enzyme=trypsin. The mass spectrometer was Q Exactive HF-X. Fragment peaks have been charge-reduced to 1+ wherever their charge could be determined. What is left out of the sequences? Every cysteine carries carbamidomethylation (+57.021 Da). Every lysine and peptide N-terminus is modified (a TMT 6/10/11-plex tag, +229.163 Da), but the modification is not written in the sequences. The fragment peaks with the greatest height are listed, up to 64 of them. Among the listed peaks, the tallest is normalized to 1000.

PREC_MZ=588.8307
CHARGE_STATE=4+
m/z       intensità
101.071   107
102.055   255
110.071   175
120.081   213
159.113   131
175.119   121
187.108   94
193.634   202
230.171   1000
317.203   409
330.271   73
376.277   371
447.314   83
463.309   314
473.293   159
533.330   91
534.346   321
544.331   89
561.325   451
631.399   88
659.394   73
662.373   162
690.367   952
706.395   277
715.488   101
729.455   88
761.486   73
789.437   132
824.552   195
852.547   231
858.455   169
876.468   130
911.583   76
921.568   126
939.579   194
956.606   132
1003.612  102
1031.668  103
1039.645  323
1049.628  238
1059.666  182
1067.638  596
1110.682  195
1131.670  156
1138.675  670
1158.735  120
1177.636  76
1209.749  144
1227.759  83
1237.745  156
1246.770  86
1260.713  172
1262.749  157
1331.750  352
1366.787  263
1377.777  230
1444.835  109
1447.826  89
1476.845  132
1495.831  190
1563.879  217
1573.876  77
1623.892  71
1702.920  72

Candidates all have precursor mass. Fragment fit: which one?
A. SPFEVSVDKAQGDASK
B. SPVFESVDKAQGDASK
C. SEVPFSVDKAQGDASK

Candidate A, SPFEVSVDKAQGDASK. Matching b and y ions: 14 for A, 12 for B and 12 for C.

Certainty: very high
Assignments:
m/z 101.071: Q immonium
m/z 102.055: E immonium
m/z 120.081: F immonium
m/z 230.171: whole tag
m/z 317.203: b1
m/z 376.277: y1
m/z 463.309: y2
m/z 533.330: a3
m/z 534.346: y3
m/z 544.331: internal DKA
m/z 561.325: b3
m/z 659.394: internal SVDK
m/z 662.373: a4
m/z 690.367: b4
m/z 706.395: y5
m/z 789.437: b5
m/z 858.455: b6-H2O
m/z 876.468: b6
m/z 1262.749: y8
m/z 1377.777: y9
m/z 1447.826: b9
m/z 1476.845: y10
m/z 1563.879: y11